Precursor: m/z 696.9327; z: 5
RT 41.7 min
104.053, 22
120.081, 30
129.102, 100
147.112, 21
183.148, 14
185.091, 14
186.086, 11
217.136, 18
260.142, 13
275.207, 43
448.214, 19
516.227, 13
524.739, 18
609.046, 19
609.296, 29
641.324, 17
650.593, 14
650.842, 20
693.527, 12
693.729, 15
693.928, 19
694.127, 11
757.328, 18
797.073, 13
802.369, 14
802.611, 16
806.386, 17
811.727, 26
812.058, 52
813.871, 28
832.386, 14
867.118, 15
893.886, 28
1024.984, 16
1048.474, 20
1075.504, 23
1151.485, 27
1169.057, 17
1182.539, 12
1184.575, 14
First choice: MKENKENSSPSVTSANLDHTKPC[Carbamidomethyl]WYWDKK
P(correct): 90%
Other candidates: n/a
Mods: carbamidomethylation on C23
Chemical formula: C151H230N42O49S2
Calculated mass: 3479.6238 Da
Bond coverage: 8 of 28
Protein's organism: Homo sapiens
Observed mass: 3479.627 Da
Order not fixed by the main ion series: M1-K2, E3-S9, P10-V12, S14-L17, D18-K21, P22-D27
Fragment matches:
104.053,imm M
129.102,y1-H2O
147.112,y1
260.142,b2
275.207,y2
516.227,b9-NH3²⁺
524.739,b9²⁺
693.527,precursor-NH3⁵⁺
693.729,precursor-NH3⁵⁺ M+1
693.928,precursor-NH3⁵⁺ M+2
694.127,precursor-NH3⁵⁺ M+3
811.727,y20³⁺
812.058,y20³⁺ M+1
832.386,y12²⁺
1024.984,y16²⁺
1048.474,b9
1075.504,y17²⁺
1182.539,y8

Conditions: The sample under study is from Homo sapiens. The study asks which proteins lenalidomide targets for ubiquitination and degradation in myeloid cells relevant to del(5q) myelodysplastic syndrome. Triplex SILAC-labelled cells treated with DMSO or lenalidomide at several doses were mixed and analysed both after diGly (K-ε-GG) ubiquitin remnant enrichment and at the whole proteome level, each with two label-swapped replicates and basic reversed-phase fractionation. The sample: extract: whole proteome; method: triplex SILAC (light/medium/heavy), basic reversed-phase fractionation, Q Exactive; silac mix: light lenalidomide 1 uM, medium lenalidomide 10 uM, heavy DMSO; fraction: 10. Enzyme: trypsin. Fragment ions were generated by HCD.